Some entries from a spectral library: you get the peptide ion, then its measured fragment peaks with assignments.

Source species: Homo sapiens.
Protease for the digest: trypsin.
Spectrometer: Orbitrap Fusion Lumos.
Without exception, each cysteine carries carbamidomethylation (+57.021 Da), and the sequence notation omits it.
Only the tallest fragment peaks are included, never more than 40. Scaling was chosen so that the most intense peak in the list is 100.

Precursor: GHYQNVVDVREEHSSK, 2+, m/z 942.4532
110.072 <7.6> [immonium H]
167.093 <15.8> [a2]
178.062 <18.4>
195.088 <100.0> [b2]
292.130 <5.9> [int YQ]
321.178 <15.6> [y3]
340.141 <8.8> [b3-H2O]
358.152 <52.7> [b3]
375.180 <7.7>
458.236 <13.8> [y4]
486.209 <15.8> [b4]
600.253 <14.3> [b5]
671.329 <8.7> [a6]
682.298 <5.9> [b6-NH3]
699.322 <22.8> [b6]
782.370 <8.4> [b13²⁺]
798.391 <9.9> [b7]
825.888 <8.4> [b14²⁺]
843.396 <10.1>
845.415 <22.4> [y14²⁺]
869.906 <5.8>
872.424 <14.9> [y7]
878.400 <9.5>
913.420 <19.4> [b8]
924.941 <16.6>
933.454 <15.4> [precursor-H2O²⁺]
933.946 <31.4> [precursor-NH3²⁺]
954.475 <5.6> [y8-NH3]
971.492 <70.0> [y8]
1086.521 <23.1> [y9]
1168.583 <5.3> [b10]
1185.588 <31.2> [y10]
1284.652 <12.7> [y11]
1381.670 <8.5> [y12-NH3]
1398.697 <29.8> [y12]
1426.678 <9.2> [b12]
1508.766 <5.8>
1509.738 <11.7> [y13-NH3]
1526.758 <18.6> [y13]
1689.822 <18.9> [y14]
Probability: 0.99